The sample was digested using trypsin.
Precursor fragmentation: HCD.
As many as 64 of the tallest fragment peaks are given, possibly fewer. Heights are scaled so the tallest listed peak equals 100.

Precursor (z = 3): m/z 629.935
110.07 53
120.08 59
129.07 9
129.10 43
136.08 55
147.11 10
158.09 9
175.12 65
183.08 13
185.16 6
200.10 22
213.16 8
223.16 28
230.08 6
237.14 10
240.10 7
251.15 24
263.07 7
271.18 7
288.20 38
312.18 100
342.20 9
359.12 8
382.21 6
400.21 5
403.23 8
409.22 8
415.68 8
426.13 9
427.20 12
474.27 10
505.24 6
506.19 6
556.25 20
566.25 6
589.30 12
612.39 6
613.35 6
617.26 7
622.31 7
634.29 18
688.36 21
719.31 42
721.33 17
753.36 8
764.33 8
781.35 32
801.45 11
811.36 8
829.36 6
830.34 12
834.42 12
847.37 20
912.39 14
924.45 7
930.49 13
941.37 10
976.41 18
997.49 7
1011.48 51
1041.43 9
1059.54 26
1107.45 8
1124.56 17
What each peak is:
* 175.12 = y1
* 312.18 = y2
* 427.20 = y3
* 556.25 = y4
* 719.31 = y5
* 847.37 = y6
* 976.41 = y7
* 1107.45 = y8
* 505.24 = b4
* 634.29 = b5
* 781.35 = b6
* 912.39 = b7
* 1041.43 = b8
* 158.09 = y1-NH3
* 829.36 = y6-H2O
* 830.34 = y6-NH3
* 415.68 = y6-NH3²⁺
* 617.26 = b5-NH3
* 764.33 = b6-NH3
* 753.36 = a6
* 230.08 = internal ND
* 359.12 = internal NDE
* 506.19 = internal FNDE
* 110.07 = imm. H
* 120.08 = imm. F
* 136.08 = imm. Y
Ranked matches:
- KFNDEFMEQYEDHR, probability 99%
Mods: none | Calculated mass: 1886.7894 Da | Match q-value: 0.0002 | Order not shown by the fragments: K1-D4
Likely co-fragmented peptide: AQEEIVDVAER, charge 2, m/z 629.82; its peaks: b2 200.10, y4 474.27, y5 589.30, y6 688.36, y7 801.45, y8 930.49, y9 1059.54